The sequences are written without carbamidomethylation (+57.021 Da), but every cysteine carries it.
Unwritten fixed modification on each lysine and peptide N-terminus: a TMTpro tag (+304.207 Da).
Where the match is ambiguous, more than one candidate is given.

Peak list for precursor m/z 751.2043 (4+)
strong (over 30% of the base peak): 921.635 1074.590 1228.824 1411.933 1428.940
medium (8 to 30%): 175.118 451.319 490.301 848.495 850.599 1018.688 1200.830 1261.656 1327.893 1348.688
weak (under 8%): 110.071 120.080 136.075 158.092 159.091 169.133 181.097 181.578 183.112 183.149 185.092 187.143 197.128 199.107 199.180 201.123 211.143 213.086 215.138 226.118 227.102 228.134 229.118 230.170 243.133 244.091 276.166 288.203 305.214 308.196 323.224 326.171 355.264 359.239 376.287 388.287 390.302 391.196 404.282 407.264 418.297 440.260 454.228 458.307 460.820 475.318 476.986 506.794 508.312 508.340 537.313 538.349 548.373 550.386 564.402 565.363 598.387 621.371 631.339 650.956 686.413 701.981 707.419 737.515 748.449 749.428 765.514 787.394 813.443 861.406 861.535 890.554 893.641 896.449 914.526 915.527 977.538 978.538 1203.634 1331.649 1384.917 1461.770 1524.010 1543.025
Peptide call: KLAPPLVTLLSGEPEVQYVALR
Posterior probability: 99%
Modified residues: only the fixed ones | Elemental formula: C127[13C]14H235N29[15N]4O37 | Theoretical neutral mass: 3000.7873 Da | Precursor mass error: +0.3 ppm | Share of listed intensity explained: 66% | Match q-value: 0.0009 | Source protein: AP-2 complex subunit beta (Ap2b1, Q9DBG3) | Precursor neutral mass: 3000.788 Da | Order not shown by the fragments: P5-L6, L9-G12
Fragment annotation: 921.64 b3+, 1228.82 b6+, 1074.59 y9+, 1428.94 b8+, 1327.89 b7+, 1018.69 b4+, 1200.83 a6+, 848.50 y7+, 850.60 b2+, 175.12 y1+, 749.43 y6+, 227.10 int(EP), 326.17 int(PEV), 1203.63 y10+, 136.08 immonium Y, 305.21 whole tag, 199.11 int(EP-CO), 621.37 y5+, 737.52 b1+, 1524.01 b9-H2O+, 407.26 int(PPLV), 183.11 int(VT-H2O), 454.23 int(PEVQ), 359.24 y3+, 308.20 int(PPL), 201.12 int(VT), 508.31 int(PPLVT), 458.31 y4+, 197.13 int(TL-H2O), 893.64 a3+, 187.14 int(TL-CO), 977.54 y8+, 288.20 y2+, 228.13 int(VQ), 211.14 int(PL), 229.12 int(EV), 391.20 int(VQY), 183.15 int(PL-CO), 158.09 y1-NH3+, 215.14 int(TL)

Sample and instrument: The sample was prepared from Mus musculus. Recorded for this sample: material: chondrocytes; extract: total protein (unenriched); fraction: 12. The enzyme used for digestion was trypsin. Instrument of acquisition: Orbitrap Fusion Lumos.